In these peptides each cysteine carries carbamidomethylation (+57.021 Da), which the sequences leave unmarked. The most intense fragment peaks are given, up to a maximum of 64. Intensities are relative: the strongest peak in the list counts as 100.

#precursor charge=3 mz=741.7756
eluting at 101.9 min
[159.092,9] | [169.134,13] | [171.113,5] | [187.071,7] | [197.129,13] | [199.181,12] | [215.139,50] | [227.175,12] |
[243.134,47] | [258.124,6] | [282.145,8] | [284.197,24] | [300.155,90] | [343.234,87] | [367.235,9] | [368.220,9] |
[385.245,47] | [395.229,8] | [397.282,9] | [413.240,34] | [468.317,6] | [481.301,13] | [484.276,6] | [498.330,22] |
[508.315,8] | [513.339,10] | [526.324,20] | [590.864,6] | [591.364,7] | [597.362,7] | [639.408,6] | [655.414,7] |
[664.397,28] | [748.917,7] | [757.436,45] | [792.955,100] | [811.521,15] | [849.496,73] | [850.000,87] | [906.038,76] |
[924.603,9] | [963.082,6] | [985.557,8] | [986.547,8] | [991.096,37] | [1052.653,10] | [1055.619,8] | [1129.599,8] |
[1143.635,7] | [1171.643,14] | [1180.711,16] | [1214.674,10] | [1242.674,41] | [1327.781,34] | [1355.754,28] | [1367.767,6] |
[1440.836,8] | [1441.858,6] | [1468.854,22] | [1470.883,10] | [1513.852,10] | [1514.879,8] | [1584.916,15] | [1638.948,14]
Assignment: LEGLLIAWFQQIRAAGLPVK (prob. 0.99)
PTMs: none | Theoretical neutral mass: 2222.2939 Da | Share of listed intensity explained: 83% | Bonds covered: 15 of 19 | Protein: Major centromere autoantigen B (CENPB, P07199) | Protein positions: 77-96 | Taxon: Homo sapiens | Order not shown by the fragments: G16-L17, P18-K20
Identified fragments: 159.09 is imm. W, 169.13 is int(PV-CO), 171.11 is int(GL), 187.07 is int(EG), 197.13 is int(PV), 199.18 is int(LL-CO), 215.14 is a2, 227.18 is int(LL), 243.13 is b2, 258.12 is int(AW), 282.15 is b3-H2O, 284.20 is int(GLL), 300.16 is b3, 343.23 is y3, 367.24 is int(GLPV), 385.25 is a4, 395.23 is b4-H2O, 397.28 is int(GLLI), 413.24 is b4, 498.33 is a5, 508.32 is b5-H2O, 513.34 is y5, 526.32 is b5, 590.86 is y11 2+, 591.36 is y11 2+ isotope, 639.41 is b6, 655.41 is y7, 664.40 is y12 2+, 748.92 is y13-NH3 2+, 757.44 is y13 2+, 792.96 is y14 2+, 811.52 is y8, 849.50 is y15 2+, 850.00 is y15 2+ isotope, 906.04 is y16 2+, 924.60 is y9, 991.10 is y18 2+, 1052.65 is y10, 1055.62 is y19 2+, 1171.64 is b10, 1180.71 is y11, 1327.78 is y12, 1513.85 is y13, 1584.92 is y14

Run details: The sample is from Homo sapiens. Sample details: strain: U2OS; treatment: untreated; time: 0 h; extract: His10-SUMO-2 conjugate purification (denaturing). Digestion: trypsin. Frag. method: HCD.